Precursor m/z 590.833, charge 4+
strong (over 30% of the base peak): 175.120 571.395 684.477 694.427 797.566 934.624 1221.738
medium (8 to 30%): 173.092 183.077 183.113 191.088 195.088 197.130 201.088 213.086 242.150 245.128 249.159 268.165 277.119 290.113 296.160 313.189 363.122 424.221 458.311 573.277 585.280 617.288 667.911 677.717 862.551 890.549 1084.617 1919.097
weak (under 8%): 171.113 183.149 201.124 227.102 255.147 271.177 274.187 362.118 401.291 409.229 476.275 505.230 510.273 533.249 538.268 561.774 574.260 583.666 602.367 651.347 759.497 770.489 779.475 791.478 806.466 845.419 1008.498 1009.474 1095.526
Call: EALQLGHNYIGTEHILLGLIR (prob. 99%)
PTMs: none | Share of listed intensity explained: 55% | Bonds covered: 13 of 20 | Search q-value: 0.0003 | Organism: Streptomyces rimosus | Observed mass: 2359.303 Da | Stretches of unproven order: E1-A2, L3-Q4, L5-G6, N8-Y9, G11-E13
Fragment ions: 171.113 (internal LG), 173.092 (a2), 175.120 (y1), 183.077 (b2-H2O), 195.088 (internal GH), 201.088 (b2), 242.150 (internal LQ), 271.177 (y2-NH3), 296.160 (b3-H2O), 313.189 (internal ALQ), 401.291 (y3), 424.221 (b4-H2O), 458.311 (y4), 571.395 (y5), 583.666 (y15+++), 602.367 (y11-H2O++), 667.911 (y12++), 684.477 (y6), 797.566 (y7), 806.466 (y14++), 934.624 (y8), 1008.498 (b9-H2O), 1009.474 (b9-NH3), 1221.738 (y11), 1919.097 (y17)

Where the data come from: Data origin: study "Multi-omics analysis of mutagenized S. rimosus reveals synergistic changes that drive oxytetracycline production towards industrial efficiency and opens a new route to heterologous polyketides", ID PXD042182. The biological source of the sample is Streptomyces rimosus subsp. rimosus. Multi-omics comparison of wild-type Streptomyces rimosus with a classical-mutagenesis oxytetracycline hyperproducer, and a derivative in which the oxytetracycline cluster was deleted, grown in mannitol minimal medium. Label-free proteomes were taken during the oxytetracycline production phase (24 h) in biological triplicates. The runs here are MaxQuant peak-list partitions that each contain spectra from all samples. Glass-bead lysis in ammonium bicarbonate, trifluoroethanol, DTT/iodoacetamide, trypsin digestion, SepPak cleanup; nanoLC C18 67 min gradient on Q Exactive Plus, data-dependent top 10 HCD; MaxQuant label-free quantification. Sample details: material: cells. Protein digestion was performed with trypsin. Processing: isotope clusters collapsed and converted to charge 1; other peaks left as measured.